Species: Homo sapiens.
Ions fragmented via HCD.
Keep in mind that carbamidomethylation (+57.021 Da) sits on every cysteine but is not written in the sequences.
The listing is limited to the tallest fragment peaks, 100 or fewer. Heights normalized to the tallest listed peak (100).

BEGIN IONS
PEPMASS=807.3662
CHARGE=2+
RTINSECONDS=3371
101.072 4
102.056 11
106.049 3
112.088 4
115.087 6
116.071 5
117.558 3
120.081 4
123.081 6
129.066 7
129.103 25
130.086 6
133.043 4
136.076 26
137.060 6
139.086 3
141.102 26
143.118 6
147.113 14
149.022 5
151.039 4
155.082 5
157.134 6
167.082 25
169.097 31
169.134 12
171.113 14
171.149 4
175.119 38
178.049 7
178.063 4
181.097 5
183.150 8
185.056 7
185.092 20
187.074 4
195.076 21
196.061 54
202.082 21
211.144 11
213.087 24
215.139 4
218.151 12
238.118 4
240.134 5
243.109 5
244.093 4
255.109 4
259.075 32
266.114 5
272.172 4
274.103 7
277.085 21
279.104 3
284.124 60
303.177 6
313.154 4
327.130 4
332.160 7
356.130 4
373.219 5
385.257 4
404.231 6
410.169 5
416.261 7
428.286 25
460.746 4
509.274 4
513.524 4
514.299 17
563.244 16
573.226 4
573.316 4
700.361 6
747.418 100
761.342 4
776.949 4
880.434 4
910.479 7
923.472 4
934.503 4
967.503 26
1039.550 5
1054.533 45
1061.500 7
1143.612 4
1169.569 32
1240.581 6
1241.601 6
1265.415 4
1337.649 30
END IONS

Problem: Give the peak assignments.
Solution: 102.056 a1 | 112.088 imm. R-NH3 | 136.076 imm. Y | 175.119 y1 | 213.087 b2-CH4SO | 259.075 b2-H2O | 274.103 int. ADS | 277.085 b2 | 284.124 int. PAD | 303.177 y3 | 332.160 int. YPA | 356.130 b3-H2O | 416.261 y4 | 747.418 y7 | 910.479 y8 | 967.503 y9 | 1054.533 y10 | 1169.569 y11 | 1240.581 y12 | 1337.649 y13

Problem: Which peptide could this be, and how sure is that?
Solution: {"EM(ox)PADSGYPAYLGAR": "99%"}

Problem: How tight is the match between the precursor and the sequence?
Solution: Since the calculated m/z is 807.3669, the error works out to -0.8 ppm.

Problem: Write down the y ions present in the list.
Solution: y1, y3, y4, y7, y8, y9, y10, y11, y12 and y13.